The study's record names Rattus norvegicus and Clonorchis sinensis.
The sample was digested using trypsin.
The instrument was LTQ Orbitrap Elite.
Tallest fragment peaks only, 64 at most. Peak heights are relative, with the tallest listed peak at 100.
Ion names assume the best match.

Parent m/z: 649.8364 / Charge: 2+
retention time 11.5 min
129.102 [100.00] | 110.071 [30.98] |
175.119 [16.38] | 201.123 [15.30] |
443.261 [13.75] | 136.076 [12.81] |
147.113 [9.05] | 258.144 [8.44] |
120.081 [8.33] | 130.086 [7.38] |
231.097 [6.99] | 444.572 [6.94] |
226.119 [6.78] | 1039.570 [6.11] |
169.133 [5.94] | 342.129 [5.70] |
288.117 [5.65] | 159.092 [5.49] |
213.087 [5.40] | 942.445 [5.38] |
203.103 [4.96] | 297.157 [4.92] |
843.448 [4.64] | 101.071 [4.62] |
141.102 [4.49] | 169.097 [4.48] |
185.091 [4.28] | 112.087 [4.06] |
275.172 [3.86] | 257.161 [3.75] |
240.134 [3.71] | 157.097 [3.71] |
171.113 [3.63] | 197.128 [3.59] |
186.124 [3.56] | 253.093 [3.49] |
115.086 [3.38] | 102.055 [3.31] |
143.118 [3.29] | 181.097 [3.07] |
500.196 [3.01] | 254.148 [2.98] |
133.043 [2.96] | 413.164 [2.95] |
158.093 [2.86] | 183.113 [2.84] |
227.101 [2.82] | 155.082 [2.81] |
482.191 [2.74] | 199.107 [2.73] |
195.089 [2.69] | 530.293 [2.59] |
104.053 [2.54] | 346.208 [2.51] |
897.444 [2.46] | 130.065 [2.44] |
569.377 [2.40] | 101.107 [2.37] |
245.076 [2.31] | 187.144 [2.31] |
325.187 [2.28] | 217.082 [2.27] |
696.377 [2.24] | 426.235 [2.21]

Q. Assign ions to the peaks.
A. y1 +K (147.113), y2 +Q (275.172), y3 +A (346.208), y4 +P (443.261), y5 +S (530.293), y9 (942.445), y1-H2O (129.102), y1-NH3 (130.086), y2-H2O (257.161), y2-NH3 (258.144), y4-NH3 (426.235), a2 (201.123), immonium Q (101.071), immonium K (101.107), immonium E (102.055)

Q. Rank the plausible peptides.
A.
1. DIKPDEASPAQK	almost certain, 99%

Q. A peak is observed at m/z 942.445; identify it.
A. Ion: y9. m/z: 942.445. Corresponds to the last 9 residues (PDEASPAQK), charge 1+.